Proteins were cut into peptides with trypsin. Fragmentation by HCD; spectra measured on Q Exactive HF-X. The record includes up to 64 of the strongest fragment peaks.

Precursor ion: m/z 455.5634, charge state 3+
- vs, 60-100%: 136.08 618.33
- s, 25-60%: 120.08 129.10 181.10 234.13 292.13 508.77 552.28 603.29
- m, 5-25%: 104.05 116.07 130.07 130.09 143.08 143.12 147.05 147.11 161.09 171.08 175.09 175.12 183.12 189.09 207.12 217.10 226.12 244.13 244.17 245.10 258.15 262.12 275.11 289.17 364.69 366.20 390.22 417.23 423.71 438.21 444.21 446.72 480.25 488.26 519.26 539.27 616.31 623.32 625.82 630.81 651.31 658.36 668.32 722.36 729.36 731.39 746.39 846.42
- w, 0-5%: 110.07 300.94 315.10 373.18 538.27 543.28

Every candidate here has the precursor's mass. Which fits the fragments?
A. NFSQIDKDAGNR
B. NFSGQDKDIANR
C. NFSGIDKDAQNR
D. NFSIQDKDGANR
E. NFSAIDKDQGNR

The answer is C. b and y ions matched: 7 for A, 7 for B, 15 for C, 7 for D and 6 for E.

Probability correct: 0.99
Interpreted peaks:
120.08,imm. F
234.13,a_2
552.28,y_10^2
292.13,internal-FSG
508.77,y_9^2
603.29,y_5
488.26,y_4
519.26,b_5
846.42,y_7
423.71,y_7^2
175.12,y_1
245.10,b_2-17
731.39,y_6
417.23,y_3
366.20,y_6^2
262.12,b_2
289.17,y_2
480.25,y_8^2
625.82,y_11^2
258.15,internal-SGI
543.28,y_10-18^2
373.18,internal-SGID